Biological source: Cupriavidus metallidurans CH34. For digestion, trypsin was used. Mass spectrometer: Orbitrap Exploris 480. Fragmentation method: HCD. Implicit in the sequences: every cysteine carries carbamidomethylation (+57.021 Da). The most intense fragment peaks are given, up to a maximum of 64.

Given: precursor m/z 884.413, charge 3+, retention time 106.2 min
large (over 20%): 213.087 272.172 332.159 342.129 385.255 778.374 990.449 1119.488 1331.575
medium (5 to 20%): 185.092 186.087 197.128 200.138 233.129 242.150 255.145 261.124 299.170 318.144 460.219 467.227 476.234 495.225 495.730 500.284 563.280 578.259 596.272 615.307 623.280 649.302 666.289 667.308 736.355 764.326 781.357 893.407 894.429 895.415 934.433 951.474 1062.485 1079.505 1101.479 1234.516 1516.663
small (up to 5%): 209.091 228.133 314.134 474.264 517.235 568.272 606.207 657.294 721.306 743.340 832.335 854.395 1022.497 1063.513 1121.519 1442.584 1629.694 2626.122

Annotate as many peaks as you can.
272.172: y2 +PR; 385.255: y3 +I; 500.284: y4 +D; 615.307: y5 +D; 778.374: y6 +Y; 893.407: y7 +D; 990.449: y8 +P; 495.730: y8(2+); 1119.488: y9 +E; 1234.516: y10 +D; 1331.575: y11 +P; 666.289: y11(2+); 1516.663: y13 +GQ; 242.150: b3 +GAI; 736.355: b7; 1022.497: b10 +TAN; 255.145: y2-17; 1101.479: y9-18; 657.294: y11-18(2+); 1442.584: y12-17; 721.306: y12-18(2+); 185.092: int PD-28; 186.087: int AN; 200.138: int NL-28; 213.087: int PD; 228.133: int NL; 233.129: int PY-28; 261.124: int PY; 299.170: int ANL; 332.159: int PYA; 342.129: int PDE; 495.225: int PYAY; 596.272: int PYAYT; 606.207: int PDYDD; 667.308: int PYAYTA

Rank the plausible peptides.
{"GAIPYAYTANLGQPDEPDYDDIPR": "almost certain"}

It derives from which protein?
Argininosuccinate synthase (argG, Q1LAP1), residues 35 to 58.

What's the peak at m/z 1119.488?
mz=1119.488; ion=y9; description=the last 9 residues (EPDYDDIPR), charge 1+